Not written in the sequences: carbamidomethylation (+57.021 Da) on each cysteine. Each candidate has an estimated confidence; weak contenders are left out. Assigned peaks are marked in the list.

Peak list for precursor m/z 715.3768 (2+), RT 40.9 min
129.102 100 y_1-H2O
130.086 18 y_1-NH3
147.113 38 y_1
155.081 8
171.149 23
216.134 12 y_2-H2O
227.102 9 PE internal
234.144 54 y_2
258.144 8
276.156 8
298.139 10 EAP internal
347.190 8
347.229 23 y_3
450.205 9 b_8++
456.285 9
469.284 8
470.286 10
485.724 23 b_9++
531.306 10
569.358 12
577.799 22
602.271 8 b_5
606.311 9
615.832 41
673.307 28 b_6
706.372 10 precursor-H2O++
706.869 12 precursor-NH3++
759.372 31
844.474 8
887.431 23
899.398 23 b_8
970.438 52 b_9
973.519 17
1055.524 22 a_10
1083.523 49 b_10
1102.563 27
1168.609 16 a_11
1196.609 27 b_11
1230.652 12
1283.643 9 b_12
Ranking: {"RGMQEAPEAILSK": "99%"}
Mods: none
Theoretical neutral mass: 1428.7395 Da
Mass error: -0.3 ppm
Share of listed intensity explained: 65%
Bond coverage: 7 of 12
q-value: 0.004
Protein: Prolactin (PRL, P01236)
Precursor neutral mass: 1428.739 Da
Specificity: one end was not made by the enzyme

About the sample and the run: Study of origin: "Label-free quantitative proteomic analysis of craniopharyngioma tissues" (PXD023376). Sample origin: Homo sapiens. The sample: material: tumor tissue; clinical group: adamantinomatous craniopharyngioma. Digest: trypsin. The spectra come from Q Exactive Plus, and fragmentation was by HCD.